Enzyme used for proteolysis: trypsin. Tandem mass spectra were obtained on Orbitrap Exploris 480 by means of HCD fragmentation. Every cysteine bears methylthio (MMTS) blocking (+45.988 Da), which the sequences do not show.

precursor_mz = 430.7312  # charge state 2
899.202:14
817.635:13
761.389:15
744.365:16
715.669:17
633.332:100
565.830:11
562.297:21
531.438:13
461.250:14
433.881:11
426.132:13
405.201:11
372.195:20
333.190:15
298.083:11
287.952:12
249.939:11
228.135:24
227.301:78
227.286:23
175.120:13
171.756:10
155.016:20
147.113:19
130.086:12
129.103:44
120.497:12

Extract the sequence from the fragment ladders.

Neutral precursor mass: 859.448 Da, from m/z 430.7312 at charge 2+.

The y series goes from the C-terminus, and its starting value is water plus a proton (19.018):
y1 175.120: +156.102 = R
y3 333.190: +158.070 = perhaps A + S, or G + T (order unknown)
y4 461.250: +128.060 = Q
y5 562.297: +101.047 = T
y6 633.332: +71.035 = A
y7 761.389: +128.057 = Q
End of the y ladder to MH+: 99.07 = V

Sequence with mass gaps: VQATQ[158.070]R.

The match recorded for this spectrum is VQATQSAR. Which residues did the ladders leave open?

SA weighs 158.069, for the gap of 158.070.
Its calculated mass is 859.451 Da, and the precursor gives 859.448.

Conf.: 99%
Annotation:
| m/z | ion |
|---|---|
| 175.120 | y1 |
| 333.190 | y3 |
| 461.250 | y4 |
| 562.297 | y5 |
| 633.332 | y6 |
| 761.389 | y7 |
| 228.135 | b2 |
| 744.365 | y7-NH3 |
| 372.195 | y7-H2O 2+ |